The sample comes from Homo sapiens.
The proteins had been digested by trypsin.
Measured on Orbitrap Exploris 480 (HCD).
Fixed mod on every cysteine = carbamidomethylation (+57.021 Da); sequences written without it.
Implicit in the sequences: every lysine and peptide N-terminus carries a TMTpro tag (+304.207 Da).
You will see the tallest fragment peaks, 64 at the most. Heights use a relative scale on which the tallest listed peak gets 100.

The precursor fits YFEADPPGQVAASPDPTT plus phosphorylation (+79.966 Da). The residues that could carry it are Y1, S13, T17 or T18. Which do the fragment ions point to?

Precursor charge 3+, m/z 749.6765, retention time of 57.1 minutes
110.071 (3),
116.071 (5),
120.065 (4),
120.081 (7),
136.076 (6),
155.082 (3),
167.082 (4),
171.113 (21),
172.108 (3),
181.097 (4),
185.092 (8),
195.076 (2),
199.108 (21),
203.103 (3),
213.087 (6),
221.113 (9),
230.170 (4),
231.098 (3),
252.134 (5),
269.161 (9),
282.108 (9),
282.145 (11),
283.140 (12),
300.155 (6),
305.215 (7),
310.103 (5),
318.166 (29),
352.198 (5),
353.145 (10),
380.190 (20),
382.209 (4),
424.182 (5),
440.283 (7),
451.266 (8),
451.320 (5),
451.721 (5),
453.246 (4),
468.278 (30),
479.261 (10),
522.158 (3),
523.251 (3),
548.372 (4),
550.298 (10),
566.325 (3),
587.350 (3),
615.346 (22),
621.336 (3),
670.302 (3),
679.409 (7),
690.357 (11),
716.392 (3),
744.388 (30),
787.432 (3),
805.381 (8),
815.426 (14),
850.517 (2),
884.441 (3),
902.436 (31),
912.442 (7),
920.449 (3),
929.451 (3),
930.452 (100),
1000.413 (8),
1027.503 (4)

The ion evidence from y2+ at 221.113 and y3+ at 318.166 matches a modified S13 and not a modification on T17. The site that agrees with y1+ at 120.065, y2+ at 221.113 and y3+ at 318.166 is S13 and not T18. Compatible with b1+ at 468.278, b3+ at 744.388 and b5+ at 930.452: S13. Not compatible: Y1. Localized to S13: YFEADPPGQVAAS[Phospho]PDPTT.

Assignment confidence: 99%
Annotation: 120.065 is y1+; 120.081 is Imm-F; 136.076 is Imm-Y; 155.082 is int PG; 171.113 is int VA; 181.097 is int PT-H2O; 185.092 is int DP-CO; 199.108 is int PT; 203.103 is y2-H2O+; 213.087 is int DP; 221.113 is y2+; 252.134 is int PPG; 283.140 is int PGQ; 300.155 is y3-H2O+; 305.215 is cleaved tag; 318.166 is y3+; 380.190 is int PPGQ; 382.209 is int PGQV; 440.283 is a1+; 453.246 is int PGQVA; 468.278 is b1+; 479.261 is int PPGQV; 550.298 is int PPGQVA; 587.350 is a2+; 615.346 is b2+; 670.302 is y7-H3PO4+; 716.392 is a3+; 744.388 is b3+; 787.432 is a4+; 815.426 is b4+; 912.442 is b5-H2O+; 930.452 is b5+; 1027.503 is b6+